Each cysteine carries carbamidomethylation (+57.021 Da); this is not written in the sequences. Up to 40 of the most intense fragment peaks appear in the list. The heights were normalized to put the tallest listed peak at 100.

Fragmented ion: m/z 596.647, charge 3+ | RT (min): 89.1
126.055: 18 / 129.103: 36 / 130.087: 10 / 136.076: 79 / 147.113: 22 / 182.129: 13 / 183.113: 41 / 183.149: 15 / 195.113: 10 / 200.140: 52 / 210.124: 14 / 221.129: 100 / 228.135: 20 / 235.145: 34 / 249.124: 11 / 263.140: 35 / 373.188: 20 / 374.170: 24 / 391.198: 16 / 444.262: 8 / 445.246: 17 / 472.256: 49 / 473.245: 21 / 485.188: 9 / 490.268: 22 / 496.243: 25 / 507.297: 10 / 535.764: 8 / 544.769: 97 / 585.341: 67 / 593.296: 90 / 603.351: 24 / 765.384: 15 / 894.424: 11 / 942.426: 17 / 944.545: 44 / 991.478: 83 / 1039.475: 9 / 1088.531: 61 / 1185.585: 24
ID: QVYVLPPPEEEMTKK (near certain)
Molecular formula: C81H130N18O25S | Calculated monoisotopic mass: 1786.9175 Da | Observed mass: 1786.919 Da
Annotated peaks: 129.103 = y1-H2O+, 130.087 = y1-NH3+, 136.076 = immonium Y, 147.113 = y1+, 195.113 = int PP, 200.140 = a2+, 210.124 = b2-H2O+, 228.135 = b2+, 235.145 = int VY-CO, 263.140 = int VY, 373.188 = b3-H2O+, 374.170 = b3-NH3+, 391.198 = b3+, 472.256 = b4-H2O+, 473.245 = b4-NH3+, 485.188 = int PEEE, 490.268 = b4+, 496.243 = y8++, 507.297 = y4+, 535.764 = y9-H2O++, 544.769 = y9++, 585.341 = b5-H2O+, 593.296 = y10++, 603.351 = b5+, 765.384 = y6+, 894.424 = y7+, 991.478 = y8+, 1088.531 = y9+, 1185.585 = y10+

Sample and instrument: Digestion: trypsin. Data were collected with HCD fragmentation on Q Exactive HF.